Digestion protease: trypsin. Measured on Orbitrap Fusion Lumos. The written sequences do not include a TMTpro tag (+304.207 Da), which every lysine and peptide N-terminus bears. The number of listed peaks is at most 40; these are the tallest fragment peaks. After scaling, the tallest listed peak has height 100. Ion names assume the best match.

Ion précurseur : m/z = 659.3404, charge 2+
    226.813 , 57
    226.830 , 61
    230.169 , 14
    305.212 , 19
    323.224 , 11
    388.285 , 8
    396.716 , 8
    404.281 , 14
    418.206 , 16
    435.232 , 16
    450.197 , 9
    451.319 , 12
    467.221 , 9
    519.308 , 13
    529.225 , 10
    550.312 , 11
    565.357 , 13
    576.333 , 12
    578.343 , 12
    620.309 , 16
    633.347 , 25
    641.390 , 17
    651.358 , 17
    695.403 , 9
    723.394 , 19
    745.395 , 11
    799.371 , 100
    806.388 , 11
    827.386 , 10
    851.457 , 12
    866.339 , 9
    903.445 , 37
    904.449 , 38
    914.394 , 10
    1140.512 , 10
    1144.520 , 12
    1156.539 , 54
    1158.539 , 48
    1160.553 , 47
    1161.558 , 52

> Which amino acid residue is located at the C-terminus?
Arginine [R].

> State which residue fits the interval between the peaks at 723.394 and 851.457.
The gap is 128.063, which matches glutamine (Q), residue mass 128.059.

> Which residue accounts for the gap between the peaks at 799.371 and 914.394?
A difference of 115.023 is observed; it matches aspartate (D), residue mass 115.027.

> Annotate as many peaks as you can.
467.221: y3, 799.371: y6, 914.394: y7, 404.281: b1, 519.308: b2, 576.333: b3, 723.394: b4, 851.457: b5, 450.197: y3-NH3, 695.403: a4, 305.212: intact tag

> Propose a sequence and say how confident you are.
- VDGFQYER: 98%

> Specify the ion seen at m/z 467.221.
At m/z 467.221: y3, corresponding to the last 3 residues (YER), charge 1+.

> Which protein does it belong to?
DUF4010 domain-containing protein (Bd1333, Q6MNC6), residues 223 to 230.

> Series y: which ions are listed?
y3, y6 and y7.

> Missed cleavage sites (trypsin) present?
Missed sites: 0.